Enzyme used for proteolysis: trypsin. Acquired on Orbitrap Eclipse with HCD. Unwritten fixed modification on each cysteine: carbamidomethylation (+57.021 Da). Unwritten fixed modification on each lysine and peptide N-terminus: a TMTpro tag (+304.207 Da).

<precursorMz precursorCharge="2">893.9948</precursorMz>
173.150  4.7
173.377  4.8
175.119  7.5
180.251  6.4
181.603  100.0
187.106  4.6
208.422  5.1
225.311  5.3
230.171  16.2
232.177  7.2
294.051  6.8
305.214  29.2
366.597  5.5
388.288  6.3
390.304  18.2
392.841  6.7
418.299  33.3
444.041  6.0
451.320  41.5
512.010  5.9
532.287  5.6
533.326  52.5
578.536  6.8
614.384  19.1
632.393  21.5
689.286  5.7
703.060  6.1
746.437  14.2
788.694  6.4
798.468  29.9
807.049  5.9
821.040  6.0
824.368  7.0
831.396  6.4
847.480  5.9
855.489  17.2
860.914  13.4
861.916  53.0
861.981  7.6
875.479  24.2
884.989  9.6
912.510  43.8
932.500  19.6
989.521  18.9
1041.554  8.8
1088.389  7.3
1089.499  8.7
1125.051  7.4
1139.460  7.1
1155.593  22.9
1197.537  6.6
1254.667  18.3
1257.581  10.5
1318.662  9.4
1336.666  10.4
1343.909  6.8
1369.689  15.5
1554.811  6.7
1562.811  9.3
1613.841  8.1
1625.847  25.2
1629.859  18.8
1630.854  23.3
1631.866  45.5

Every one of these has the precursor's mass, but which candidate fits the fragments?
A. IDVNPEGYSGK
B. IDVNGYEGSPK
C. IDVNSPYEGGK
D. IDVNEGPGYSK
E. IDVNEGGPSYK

Result: E, IDVNEGGPSYK. b and y ions that find a matching peak: 10 for A, 10 for B, 10 for C, 14 for D and 17 for E.

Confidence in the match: secure, 99%
Assigned peaks: y1 (451.320), y2 (614.384), y4 (798.468), y5 (855.489), y6 (912.510), y7 (1041.554), y8 (1155.593), y9 (1254.667), y10 (1369.689), b1 (418.299), b2 (533.326), b3 (632.393), b4 (746.437), b5 (875.479), b6 (932.500), b7 (989.521), b10 (1336.666), b10-H2O (1318.662), a1 (390.304), a5 (847.480), precursor-H2O^2 (884.989), whole tag (305.214)